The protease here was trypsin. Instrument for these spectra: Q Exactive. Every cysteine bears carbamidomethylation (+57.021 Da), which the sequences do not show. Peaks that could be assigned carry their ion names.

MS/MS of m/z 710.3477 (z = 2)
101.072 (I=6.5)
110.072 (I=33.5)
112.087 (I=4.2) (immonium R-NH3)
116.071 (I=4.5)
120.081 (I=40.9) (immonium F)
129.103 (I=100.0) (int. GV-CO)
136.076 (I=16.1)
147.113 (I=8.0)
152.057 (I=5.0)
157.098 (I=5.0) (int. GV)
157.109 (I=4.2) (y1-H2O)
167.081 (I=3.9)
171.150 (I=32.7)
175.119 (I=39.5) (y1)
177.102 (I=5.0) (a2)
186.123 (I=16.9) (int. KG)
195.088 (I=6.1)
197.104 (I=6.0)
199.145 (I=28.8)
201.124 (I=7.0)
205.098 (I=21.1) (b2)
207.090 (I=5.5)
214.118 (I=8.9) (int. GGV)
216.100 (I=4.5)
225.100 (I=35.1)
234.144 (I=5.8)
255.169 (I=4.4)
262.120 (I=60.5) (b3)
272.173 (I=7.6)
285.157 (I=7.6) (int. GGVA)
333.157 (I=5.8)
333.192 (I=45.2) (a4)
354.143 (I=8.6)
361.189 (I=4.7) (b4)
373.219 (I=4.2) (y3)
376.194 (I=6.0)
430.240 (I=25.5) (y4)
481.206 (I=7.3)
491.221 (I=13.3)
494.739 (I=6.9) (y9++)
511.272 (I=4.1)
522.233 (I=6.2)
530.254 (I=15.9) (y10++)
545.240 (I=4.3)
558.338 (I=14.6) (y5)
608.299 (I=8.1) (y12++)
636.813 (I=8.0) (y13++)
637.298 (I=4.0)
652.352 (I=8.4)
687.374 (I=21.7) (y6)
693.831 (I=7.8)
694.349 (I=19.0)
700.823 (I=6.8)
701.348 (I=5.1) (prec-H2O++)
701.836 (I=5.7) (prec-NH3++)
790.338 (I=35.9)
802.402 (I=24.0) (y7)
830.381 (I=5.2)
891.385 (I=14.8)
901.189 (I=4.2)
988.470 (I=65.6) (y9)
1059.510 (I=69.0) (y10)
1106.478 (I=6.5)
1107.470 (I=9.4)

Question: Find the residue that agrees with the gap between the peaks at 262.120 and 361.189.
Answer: Between the peaks lies a gap of 99.069, matching valine (V), for which the residue mass is 99.068.

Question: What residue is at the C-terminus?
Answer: R, that is, arginine.

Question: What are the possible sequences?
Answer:
#1 FGGVAGEDEKGPTR (confidence 0.99)

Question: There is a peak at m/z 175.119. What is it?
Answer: You are looking at y1 at m/z 175.119, which corresponds to the last residue (R), charge 1+.

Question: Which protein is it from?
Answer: Enoyl-CoA hydratase (NCU09058, Q7S1U1), residues 99 to 112.

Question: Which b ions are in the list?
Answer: b2, b3 and b4.

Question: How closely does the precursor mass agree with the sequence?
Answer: The theoretical m/z is 710.3468, which gives an error of +1.3 ppm.